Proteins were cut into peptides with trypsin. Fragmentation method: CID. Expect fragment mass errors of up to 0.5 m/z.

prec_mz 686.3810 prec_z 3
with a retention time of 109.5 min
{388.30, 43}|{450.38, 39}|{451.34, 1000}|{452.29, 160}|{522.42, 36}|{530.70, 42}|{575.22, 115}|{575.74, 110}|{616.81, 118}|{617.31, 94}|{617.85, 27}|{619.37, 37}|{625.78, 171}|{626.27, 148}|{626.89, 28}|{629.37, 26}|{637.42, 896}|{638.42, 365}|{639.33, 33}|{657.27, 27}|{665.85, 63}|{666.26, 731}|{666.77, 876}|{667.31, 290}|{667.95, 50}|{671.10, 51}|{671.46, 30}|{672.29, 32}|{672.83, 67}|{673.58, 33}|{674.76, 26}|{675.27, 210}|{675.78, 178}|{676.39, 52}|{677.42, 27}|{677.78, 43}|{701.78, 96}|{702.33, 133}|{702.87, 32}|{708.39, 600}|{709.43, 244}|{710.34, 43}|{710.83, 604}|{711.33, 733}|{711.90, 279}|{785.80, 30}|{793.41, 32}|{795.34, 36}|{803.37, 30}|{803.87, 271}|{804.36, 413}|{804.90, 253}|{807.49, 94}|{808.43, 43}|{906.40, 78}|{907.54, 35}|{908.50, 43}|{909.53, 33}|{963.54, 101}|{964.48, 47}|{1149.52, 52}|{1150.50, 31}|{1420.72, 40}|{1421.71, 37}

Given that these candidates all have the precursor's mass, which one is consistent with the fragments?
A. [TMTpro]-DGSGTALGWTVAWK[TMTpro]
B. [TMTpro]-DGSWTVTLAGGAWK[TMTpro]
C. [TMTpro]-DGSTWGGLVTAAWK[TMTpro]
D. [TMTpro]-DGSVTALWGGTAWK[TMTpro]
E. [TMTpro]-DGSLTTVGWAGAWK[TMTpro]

A.

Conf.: 0.99
Assignments:
m/z 451.34: y1
m/z 452.29: y1 13C
m/z 575.22: b9 2+
m/z 616.81: b10-H2O 2+
m/z 619.37: y2-H2O
m/z 625.78: b10 2+
m/z 637.42: y2
m/z 638.42: y2 13C
m/z 666.26: b11-H2O 2+
m/z 675.27: b11 2+
m/z 701.78: b12-H2O 2+
m/z 708.39: y3
m/z 709.43: y3 13C
m/z 711.33: b12 2+
m/z 793.41: b6
m/z 804.36: b13 2+
m/z 807.49: y4
m/z 808.43: y4 13C
m/z 906.40: b7
m/z 907.54: b7 13C
m/z 908.50: y5
m/z 963.54: b8
m/z 964.48: b8 13C
m/z 1149.52: b9
m/z 1150.50: b9 13C
m/z 1420.72: b12
m/z 1421.71: b12 13C